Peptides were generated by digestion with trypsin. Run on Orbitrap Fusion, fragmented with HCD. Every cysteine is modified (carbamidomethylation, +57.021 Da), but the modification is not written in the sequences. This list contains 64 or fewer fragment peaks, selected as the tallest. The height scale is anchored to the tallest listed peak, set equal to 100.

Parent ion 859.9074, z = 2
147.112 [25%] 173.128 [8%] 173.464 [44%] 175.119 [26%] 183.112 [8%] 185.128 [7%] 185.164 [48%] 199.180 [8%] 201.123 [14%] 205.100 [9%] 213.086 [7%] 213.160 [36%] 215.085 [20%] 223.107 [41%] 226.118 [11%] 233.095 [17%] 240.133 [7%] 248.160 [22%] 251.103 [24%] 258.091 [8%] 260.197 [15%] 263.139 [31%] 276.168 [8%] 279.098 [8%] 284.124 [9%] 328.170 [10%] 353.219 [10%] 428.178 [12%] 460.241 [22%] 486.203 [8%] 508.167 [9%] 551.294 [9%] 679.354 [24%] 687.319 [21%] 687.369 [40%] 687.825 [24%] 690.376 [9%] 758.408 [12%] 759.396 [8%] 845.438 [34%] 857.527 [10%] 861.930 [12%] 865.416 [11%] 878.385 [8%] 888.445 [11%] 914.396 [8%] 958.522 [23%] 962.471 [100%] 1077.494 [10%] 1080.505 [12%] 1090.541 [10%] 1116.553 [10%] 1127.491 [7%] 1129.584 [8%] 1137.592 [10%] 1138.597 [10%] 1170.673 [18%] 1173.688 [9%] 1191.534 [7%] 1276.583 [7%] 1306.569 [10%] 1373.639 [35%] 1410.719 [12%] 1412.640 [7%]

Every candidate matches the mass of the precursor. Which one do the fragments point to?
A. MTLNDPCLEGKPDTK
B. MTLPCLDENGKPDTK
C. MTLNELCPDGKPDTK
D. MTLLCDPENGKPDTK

B, sequence MTLPCLDENGKPDTK. Matched b and y ions per candidate: 6 for A, 10 for B, 6 for C and 8 for D.

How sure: 99%
Assignments:
- y1, 147.112
- a2, 205.100
- b2-H2O, 215.085
- b2, 233.095
- y2, 248.160
- b3-H2O, 328.170
- y4, 460.241
- int(PCLD), 486.203
- y12^2+, 687.319
- y12^2+ isotope, 687.825
- y7, 759.396
- y8, 888.445
- y10, 1116.553
- y11, 1276.583
- y12, 1373.639